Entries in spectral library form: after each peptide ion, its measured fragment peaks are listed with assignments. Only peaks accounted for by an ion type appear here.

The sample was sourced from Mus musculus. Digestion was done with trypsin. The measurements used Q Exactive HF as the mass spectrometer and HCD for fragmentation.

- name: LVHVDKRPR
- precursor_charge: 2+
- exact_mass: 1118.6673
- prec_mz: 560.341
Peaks
#1 84.082|6 = imm. K-NH3
#2 86.097|8 = imm. L/I
#3 110.072|29 = imm. H
#4 112.087|6 = imm. R-NH3
#5 157.109|10 = y1-H2O
#6 175.120|5 = y1
#7 185.164|16 = a2
#8 209.139|6 = internal VH-CO
#9 213.158|4 = b2
#10 237.135|13 = internal VH
#11 272.172|25 = y2
#12 278.687|4 = y4(2+)
#13 332.208|8 = b3-H2O
#14 350.220|50 = b3
#15 352.163|30 = internal HVD
#16 421.294|4 = a4
#17 445.261|6 = y7-H2O(2+)
#18 445.752|40 = y7-NH3(2+)
#19 449.288|10 = b4
#20 451.229|3 = internal VHVD
#21 454.266|100 = y7(2+)
#22 503.801|12 = y8(2+)
#23 538.355|5 = y4-H2O
#24 539.343|18 = y4-NH3
#25 551.337|32 = parent-H2O(2+)
#26 551.832|55 = parent-NH3(2+)
#27 556.370|100 = y4
#28 564.315|55 = b5
#29 653.384|3 = y5-H2O
#30 654.371|11 = y5-NH3
#31 671.396|21 = y5
#32 753.439|10 = y6-NH3
#33 770.466|18 = y6
#34 848.509|8 = b7
#35 890.496|6 = y7-NH3
#36 907.519|8 = y7
Match confidence: 0.99